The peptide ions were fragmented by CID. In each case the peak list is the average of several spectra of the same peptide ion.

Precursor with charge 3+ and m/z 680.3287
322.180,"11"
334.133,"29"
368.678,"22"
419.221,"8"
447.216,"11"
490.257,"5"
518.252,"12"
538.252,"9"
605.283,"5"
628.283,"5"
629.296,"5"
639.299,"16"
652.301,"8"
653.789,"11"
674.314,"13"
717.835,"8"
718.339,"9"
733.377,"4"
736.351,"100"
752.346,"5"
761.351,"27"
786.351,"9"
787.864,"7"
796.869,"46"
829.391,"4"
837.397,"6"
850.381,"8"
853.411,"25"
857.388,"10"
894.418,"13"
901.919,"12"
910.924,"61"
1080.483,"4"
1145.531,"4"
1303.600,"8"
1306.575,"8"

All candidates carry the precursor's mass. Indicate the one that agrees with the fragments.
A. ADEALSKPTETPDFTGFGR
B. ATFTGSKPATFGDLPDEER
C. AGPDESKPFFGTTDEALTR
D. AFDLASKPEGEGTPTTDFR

Final answer: D, AFDLASKPEGEGTPTTDFR. For the b and y ions, the match counts are 0 for A, 0 for B, 1 for C and 23 for D.

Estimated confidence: 99%
What each peak is: 322.180 is y(2), 334.133 is b(3), 368.678 is y(6) 2+, 419.221 is a(4), 447.216 is b(4), 490.257 is a(5), 518.252 is b(5), 538.252 is y(4), 605.283 is b(6), 639.299 is y(5), 652.301 is b(13) 2+, 653.789 is y(12) 2+, 674.314 is precursor-H2O 3+, 717.835 is y(13) 2+, 718.339 is y(6)-H2O, 733.377 is b(7), 736.351 is y(6), 752.346 is y(14)-H2O 2+, 761.351 is y(14) 2+, 787.864 is y(15)-H2O 2+, 796.869 is y(15) 2+, 837.397 is y(7), 850.381 is b(17)-H2O 2+, 853.411 is y(16) 2+, 894.418 is y(8), 901.919 is y(17)-H2O 2+, 910.924 is y(17) 2+, 1080.483 is y(10), 1145.531 is b(11), 1303.600 is b(13), 1306.575 is y(12)